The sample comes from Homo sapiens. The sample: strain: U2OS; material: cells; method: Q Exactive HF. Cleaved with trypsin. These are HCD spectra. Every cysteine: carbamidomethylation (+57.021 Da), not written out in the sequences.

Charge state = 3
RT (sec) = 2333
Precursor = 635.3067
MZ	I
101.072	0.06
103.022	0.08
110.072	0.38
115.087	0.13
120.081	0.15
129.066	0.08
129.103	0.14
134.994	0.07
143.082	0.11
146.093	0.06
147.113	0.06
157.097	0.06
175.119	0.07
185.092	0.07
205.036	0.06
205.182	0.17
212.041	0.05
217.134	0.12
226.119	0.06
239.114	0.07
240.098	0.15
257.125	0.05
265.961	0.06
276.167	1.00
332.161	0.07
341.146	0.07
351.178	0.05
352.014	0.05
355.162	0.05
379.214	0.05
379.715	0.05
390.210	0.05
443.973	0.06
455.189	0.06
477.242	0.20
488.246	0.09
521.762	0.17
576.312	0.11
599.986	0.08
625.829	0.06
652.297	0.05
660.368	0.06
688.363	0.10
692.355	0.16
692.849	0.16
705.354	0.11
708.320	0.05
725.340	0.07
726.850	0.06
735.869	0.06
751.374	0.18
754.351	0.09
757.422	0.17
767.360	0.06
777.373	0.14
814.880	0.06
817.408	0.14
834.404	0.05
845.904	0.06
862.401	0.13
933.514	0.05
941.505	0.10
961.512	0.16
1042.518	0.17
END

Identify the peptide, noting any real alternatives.
[Carbamyl]-VAHTCLHPQESLPDTR
ID confidence: very strong, 99%

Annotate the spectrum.
175.119,y1
276.167,y2
488.246,y4
688.363,y6
817.408,y7
1042.518,y9
521.762,y9++
726.850,y12++
777.373,y13++
845.904,y14++
143.082,b1
351.178,b3
725.340,b6
862.401,b7
652.297,b11++
814.880,b14++
115.087,a1
834.404,a7
226.119,int PQ
239.114,int HT
355.162,int PQE
101.072,imm. Q
110.072,imm. H